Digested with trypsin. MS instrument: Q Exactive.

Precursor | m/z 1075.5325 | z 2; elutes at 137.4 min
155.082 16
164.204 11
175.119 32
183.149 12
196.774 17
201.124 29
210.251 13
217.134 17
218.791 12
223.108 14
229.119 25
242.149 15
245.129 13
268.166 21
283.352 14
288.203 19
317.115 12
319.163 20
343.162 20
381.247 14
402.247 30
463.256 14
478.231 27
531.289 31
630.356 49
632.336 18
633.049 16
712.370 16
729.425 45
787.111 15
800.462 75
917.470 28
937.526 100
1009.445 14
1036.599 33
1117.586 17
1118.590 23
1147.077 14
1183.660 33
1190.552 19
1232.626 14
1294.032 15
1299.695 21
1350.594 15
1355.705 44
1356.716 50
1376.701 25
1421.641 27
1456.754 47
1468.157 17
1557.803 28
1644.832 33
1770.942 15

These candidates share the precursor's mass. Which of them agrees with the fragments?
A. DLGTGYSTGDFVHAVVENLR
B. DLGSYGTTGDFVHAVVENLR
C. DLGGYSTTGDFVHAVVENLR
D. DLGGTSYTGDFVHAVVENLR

C; DLGGYSTTGDFVHAVVENLR. The b and y ions that match come to 15 for A, 16 for B, 18 for C and 16 for D.

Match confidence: 99%
Peaks accounted for:
937.526  y8
800.462  y7
1356.716  y12 isotope
630.356  y5
1456.754  y13
729.425  y6
1355.705  y12
1644.832  y15
1036.599  y9
1183.660  y10
175.119  y1
531.289  y4
402.247  y3
201.124  a2
1557.803  y14
1421.641  b14
229.119  b2
343.162  b4
288.203  y2
1350.594  b13